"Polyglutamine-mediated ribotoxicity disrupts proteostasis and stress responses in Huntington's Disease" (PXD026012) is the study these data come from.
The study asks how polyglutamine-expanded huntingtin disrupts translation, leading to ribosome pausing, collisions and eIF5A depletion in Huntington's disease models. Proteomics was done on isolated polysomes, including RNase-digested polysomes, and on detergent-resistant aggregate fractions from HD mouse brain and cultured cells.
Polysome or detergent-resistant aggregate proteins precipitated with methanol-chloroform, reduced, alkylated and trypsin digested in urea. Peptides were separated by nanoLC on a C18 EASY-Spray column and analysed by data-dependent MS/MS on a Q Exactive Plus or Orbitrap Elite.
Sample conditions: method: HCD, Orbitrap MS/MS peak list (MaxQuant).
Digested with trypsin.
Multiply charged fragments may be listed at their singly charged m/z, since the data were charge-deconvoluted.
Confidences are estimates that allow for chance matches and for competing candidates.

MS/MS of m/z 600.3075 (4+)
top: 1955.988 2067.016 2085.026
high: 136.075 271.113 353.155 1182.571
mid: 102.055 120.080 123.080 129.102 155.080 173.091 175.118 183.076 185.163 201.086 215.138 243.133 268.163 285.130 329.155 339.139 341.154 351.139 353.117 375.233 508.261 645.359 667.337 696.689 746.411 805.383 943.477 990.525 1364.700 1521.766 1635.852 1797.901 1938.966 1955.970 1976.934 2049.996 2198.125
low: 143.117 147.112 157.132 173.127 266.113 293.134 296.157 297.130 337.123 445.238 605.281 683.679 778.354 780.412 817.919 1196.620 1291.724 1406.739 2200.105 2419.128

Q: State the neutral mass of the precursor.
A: Take the m/z, subtract 1.00728, multiply what remains by 4, and you get 2397.201 Da.

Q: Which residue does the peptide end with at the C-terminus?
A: Residue: arginine (R).

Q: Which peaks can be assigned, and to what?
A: 175.118 y1, 375.233 y3, 645.359 y6, 746.411 y7, 990.525 y9, 1406.739 y12, 1521.766 y13, 817.919 y14++, 1797.901 y15, 1955.988 y17, 2085.026 y18, 2198.125 y19, 201.086 b2, 1938.966 y17-NH3, 2067.016 y18-H2O, 183.076 b2-H2O, 296.157 b3-H2O, 102.055 a1, 173.091 a2, 215.138 internal IE-CO, 243.133 internal IE, 120.080 imm(F), 136.075 imm(Y)

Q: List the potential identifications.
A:
* EAIEGTYIDKKC[Carbamidomethyl]PFTGNVSIR | 0.99

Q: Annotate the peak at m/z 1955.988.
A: m/z 1955.988 is due to y17, that is, the last 17 residues (GTYIDKKCPFTGNVSIR), charge 1+.

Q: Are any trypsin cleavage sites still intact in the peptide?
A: 2; cleavage was missed after K10 and K11.